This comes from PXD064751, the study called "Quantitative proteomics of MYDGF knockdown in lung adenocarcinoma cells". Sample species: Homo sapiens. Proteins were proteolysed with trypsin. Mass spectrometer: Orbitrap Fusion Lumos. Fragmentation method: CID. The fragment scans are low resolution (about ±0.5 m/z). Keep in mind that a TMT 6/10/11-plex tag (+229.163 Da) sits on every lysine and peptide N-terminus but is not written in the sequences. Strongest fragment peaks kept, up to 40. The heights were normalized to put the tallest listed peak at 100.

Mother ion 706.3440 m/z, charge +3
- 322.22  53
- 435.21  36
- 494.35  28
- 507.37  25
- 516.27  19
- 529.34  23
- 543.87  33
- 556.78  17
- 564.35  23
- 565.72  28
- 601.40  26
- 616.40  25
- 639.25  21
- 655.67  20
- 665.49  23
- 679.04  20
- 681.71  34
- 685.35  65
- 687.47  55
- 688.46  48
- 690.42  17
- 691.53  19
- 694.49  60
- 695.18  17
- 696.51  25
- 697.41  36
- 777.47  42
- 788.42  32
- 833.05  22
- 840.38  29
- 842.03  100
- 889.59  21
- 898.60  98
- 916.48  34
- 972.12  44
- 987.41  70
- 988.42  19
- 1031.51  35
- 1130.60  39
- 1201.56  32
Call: GEISATQDVM(ox)M(ox)EEIFR
Probability correct: 0.99
Alternative assignments: none in contention
Mods: oxidation on M10 and oxidation on M11
Chemical formula: C86[13C]4H146N21[15N]O32S2
Calculated monoisotopic mass: 2116.0019 Da
Precursor mass error: +3.9 ppm
Matched intensity: 74%
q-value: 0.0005
Protein match: Bleomycin hydrolase (BLMH, Q13867)
Residues: 203-218
Taxon: Homo sapiens
Neutral mass: 2116.010 Da
Residues the ladder does not order: G1-I3, M11-E12
Annotation:
322.22 → y2
435.21 → y3
494.35 → y7²⁺
507.37 → b8-H2O²⁺
516.27 → b8²⁺
529.34 → b3
543.87 → y8²⁺
556.78 → b9-H2O²⁺
564.35 → y4
565.72 → b9²⁺
601.40 → y9²⁺
616.40 → b4
639.25 → b10²⁺
665.49 → y10²⁺
687.47 → b5
777.47 → b12²⁺
788.42 → b6
833.05 → b13-H2O²⁺
840.38 → y6
842.03 → b13²⁺
889.59 → b14-H2O²⁺
898.60 → b14²⁺
916.48 → b7
972.12 → b15²⁺
987.41 → y7
988.42 → y7 isotope
1031.51 → b8
1130.60 → b9
1201.56 → y9